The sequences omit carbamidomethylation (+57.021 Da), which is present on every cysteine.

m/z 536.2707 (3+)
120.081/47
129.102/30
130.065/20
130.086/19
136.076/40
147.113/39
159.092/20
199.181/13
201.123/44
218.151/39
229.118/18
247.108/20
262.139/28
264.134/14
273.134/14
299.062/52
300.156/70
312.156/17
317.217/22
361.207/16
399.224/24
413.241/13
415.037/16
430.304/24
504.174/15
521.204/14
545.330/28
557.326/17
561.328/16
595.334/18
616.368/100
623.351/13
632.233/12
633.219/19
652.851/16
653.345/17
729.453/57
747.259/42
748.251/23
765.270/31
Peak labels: 147.113 [y1 +K], 218.151 [y2 +A], 317.217 [y3 +V], 430.304 [y4 +L], 545.330 [y5 +D], 616.368 [y6 +A], 729.453 [y7 +I], 521.204 [b4], 765.270 [b6 +ED], 129.102 [y1-18], 130.086 [y1-17], 201.123 [y2-17], 504.174 [b4-17], 632.233 [b5-18], 633.219 [b5-17], 747.259 [b6-18], 264.134 [a2], 229.118 [internal-DI], 300.156 [internal-IAD], 399.224 [internal-ADLV], 413.241 [internal-DIIA], 136.076 [immonium Y]
First choice: QYDNEDIIADLVAK
Assignment confidence: 0.99
Elemental formula: C70H111N17O26 | Precursor error: +1.0 ppm | Matched intensity: 65% | Bond coverage: 9 of 13 | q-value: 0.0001 | Measured neutral mass: 1605.790 Da

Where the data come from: Proteins were proteolysed with trypsin. Ions fragmented via HCD.